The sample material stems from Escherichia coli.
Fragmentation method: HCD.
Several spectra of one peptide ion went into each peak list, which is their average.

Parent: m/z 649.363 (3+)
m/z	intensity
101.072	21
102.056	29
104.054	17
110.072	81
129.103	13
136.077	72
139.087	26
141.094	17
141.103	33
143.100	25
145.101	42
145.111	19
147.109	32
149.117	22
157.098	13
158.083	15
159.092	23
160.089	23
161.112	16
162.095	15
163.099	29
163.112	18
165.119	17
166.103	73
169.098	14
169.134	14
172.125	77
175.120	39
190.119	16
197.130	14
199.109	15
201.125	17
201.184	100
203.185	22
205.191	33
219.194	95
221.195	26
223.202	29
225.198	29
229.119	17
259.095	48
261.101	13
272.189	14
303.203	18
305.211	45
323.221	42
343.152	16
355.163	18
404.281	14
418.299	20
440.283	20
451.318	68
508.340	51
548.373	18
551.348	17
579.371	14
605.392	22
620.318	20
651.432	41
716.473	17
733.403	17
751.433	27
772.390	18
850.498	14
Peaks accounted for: 175.120: y1 +R, 620.318: b3 +(+304.21)-ADE, 733.403: b4 +I, 102.056: E immonium, 305.211: intact tag
Peptide call: (+304.21)-ADEIVVVEDGVIVER
Confidence in the match: 60%
Alternatives: (+304.21)-VPYSFM(+15.99)VPIFGGRR (confidence 10%); none of these (confidence 30%)
The fragments do not clearly separate these candidates.